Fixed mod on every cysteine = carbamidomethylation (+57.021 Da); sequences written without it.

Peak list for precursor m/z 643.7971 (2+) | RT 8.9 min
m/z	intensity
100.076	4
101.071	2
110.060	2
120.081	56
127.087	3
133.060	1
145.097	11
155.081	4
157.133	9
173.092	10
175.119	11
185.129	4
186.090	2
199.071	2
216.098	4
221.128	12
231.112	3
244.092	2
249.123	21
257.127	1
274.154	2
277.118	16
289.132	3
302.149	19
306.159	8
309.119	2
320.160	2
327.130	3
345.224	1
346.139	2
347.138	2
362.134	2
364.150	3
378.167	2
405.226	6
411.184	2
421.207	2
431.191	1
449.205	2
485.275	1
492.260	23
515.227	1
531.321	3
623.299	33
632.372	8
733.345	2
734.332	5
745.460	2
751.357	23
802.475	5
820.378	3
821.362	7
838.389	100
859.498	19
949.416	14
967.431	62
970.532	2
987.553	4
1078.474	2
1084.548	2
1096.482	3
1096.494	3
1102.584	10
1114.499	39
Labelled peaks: y1 +R 175.119, y2 +M 306.159, y3 +V 405.226, y4 +S 492.260, y5 +M 623.299, y6 +Q 751.357, y7 +S 838.389, y8 +E 967.431, y9 +F 1114.499, b2 +AT 173.092, b3 +F 320.160, b4 +E 449.205, y2-NH3 289.132, y6-H2O 733.345, y6-NH3 734.332, y7-H2O 820.378, y7-NH3 821.362, y7-NH3^2 411.184, y8-H2O 949.416, y9-H2O 1096.494, b2-H2O 155.081, b3-H2O 302.149, b4-H2O 431.191, a2 145.097, a4 421.207, internal SQ 216.098, internal TF-CO 221.128, internal TF-H2O 231.112, internal TF 249.123, internal FE 277.118, internal FES-H2O 346.139, internal SQM 347.138, internal FES 364.150, internal TFE 378.167, Q immonium 101.071, F immonium 120.081
Peptide call: ATFESQMSVMR, 99%
Modifications: none
Calculated monoisotopic mass: 1285.5795 Da
Mass error: +0.1 ppm
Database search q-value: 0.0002
Neutral mass: 1285.580 Da
Order taken from the database: A1-T2

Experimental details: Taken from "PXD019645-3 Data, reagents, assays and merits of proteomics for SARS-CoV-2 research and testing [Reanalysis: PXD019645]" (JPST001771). The protease here was trypsin. Data were collected on Orbitrap Fusion Lumos.